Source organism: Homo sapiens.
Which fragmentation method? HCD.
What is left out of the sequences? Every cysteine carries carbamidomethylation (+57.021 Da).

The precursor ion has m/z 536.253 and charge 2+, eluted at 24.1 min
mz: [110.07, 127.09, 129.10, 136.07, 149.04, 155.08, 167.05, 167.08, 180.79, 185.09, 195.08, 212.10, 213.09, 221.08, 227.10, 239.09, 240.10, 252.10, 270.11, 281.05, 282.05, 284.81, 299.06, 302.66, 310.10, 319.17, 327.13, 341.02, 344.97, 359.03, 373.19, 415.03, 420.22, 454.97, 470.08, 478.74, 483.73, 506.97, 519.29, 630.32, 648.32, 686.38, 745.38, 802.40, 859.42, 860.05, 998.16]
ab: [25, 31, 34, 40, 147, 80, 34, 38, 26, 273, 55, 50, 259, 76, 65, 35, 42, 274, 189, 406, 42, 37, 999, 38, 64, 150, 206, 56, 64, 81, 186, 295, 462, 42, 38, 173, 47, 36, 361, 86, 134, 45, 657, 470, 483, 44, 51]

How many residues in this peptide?
The peptide has 11 residues.

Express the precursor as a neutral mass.
Neutral mass: 1070.491 Da; formula: (m/z − 1.00728) × 2.

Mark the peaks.
y_3 = 319.17, y_4 = 420.22, y_6 = 648.32, y_7 = 745.38, y_7(2+) = 373.19, y_8 = 802.40, y_9 = 859.42, y_10(2+) = 478.74, b_2 = 213.09, b_3 = 270.11, b_4 = 327.13, y_6-H2O = 630.32, b_2-H2O = 195.08, b_3-H2O = 252.10, a_2 = 185.09, internal PG-CO = 127.09, internal PG = 155.08, internal PGG = 212.10, internal PE = 227.10

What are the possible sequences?
DPGGPEVTGSR 0.99

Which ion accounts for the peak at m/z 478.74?
m/z 478.74: y_10(2+), the last 10 residues (PGGPEVTGSR), charge 2+.

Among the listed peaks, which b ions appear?
b2, b3 and b4.

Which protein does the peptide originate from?
PDZ domain-containing protein MAGIX (MAGIX, Q9H6Y5), residues 236 to 246.